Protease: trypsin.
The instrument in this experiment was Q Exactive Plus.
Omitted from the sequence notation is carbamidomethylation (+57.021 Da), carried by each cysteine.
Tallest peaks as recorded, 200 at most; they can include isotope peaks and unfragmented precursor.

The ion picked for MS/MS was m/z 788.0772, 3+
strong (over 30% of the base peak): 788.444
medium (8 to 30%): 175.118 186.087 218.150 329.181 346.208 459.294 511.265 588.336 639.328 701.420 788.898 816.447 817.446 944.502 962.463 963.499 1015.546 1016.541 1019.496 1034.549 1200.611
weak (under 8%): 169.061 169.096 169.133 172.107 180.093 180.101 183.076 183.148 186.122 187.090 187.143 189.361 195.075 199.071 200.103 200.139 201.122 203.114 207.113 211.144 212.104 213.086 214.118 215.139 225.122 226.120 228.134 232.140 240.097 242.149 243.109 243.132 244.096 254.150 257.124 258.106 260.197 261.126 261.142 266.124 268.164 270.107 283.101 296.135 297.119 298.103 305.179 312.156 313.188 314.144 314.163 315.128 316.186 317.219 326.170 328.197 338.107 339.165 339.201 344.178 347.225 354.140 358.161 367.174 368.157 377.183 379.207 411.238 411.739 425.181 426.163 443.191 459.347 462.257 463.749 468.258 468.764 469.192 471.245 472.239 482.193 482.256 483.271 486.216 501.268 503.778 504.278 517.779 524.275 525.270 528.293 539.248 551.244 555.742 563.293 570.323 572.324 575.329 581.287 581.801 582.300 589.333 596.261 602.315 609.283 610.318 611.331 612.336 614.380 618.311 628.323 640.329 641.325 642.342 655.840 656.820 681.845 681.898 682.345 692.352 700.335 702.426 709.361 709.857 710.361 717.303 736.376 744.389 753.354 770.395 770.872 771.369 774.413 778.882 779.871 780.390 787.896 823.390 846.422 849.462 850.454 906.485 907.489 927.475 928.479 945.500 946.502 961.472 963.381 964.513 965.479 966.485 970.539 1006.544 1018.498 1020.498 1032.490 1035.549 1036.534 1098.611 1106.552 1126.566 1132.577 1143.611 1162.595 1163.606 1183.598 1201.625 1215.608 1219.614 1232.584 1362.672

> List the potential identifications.
IM(ox)IHQPLGGAQGQAQDIEIQAK
Confidence: 99%
Not ruled out: nothing close

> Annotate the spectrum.
internal-AQ-CO: 172.107
internal-PL-CO: 183.148
internal-QG: 186.087
internal-QG isotope: 187.090
internal-AQ: 200.103
y2-H2O: 200.139
y2-NH3: 201.122
internal-PL: 211.144
internal-IE-CO: 215.139
y2: 218.150
internal-IE-H2O: 225.122
internal-QP: 226.120
internal-LGG: 228.134
internal-IQ: 242.149
internal-IE: 243.132
internal-GAQ: 257.124
b2: 261.126
internal-HQ: 266.124
internal-PLG: 268.164
internal-IQA: 313.188
internal-QGQ: 314.144
internal-AQD: 315.128
y3-H2O: 328.197
y3-NH3: 329.181
internal-QPL: 339.201
y3: 346.208
internal-DIE: 358.161
internal-IHQ: 379.207
internal-QAQD: 443.191
y4: 459.294
y8-H2O 2+: 463.749
internal-DIEI: 471.245
b9 2+: 482.256
a4: 483.271
internal-QDIE: 486.216
b4: 511.265
b10 2+: 517.779
y10-H2O 2+: 563.293
y5-H2O: 570.323
b5-CH4SO: 575.329
b11 2+: 581.801
b11 2+ isotope: 582.300
y5: 588.336
b12 2+: 610.318
a5: 611.331
b5: 639.328
b5 isotope: 640.329
y12-H2O 2+: 655.840
y6: 701.420
y6 isotope: 702.426
b6: 736.376
y7: 816.447
y7 isotope: 817.446
b7: 849.462
b8: 906.485
b8 isotope: 907.489
y8-NH3: 927.475
y8-NH3 isotope: 928.479
y8: 944.502
y8 isotope: 945.500
y8 2nd isotope: 946.502
b9: 963.499
b10-CH4SO: 970.539
a10: 1006.544
y9: 1015.546
y9 isotope: 1016.541
b10: 1034.549
b10 isotope: 1035.549
y10-NH3: 1126.566
y10: 1143.611
b11: 1162.595
b11 isotope: 1163.606
y11-NH3: 1183.598
y11: 1200.611
y11 isotope: 1201.625
b12: 1219.614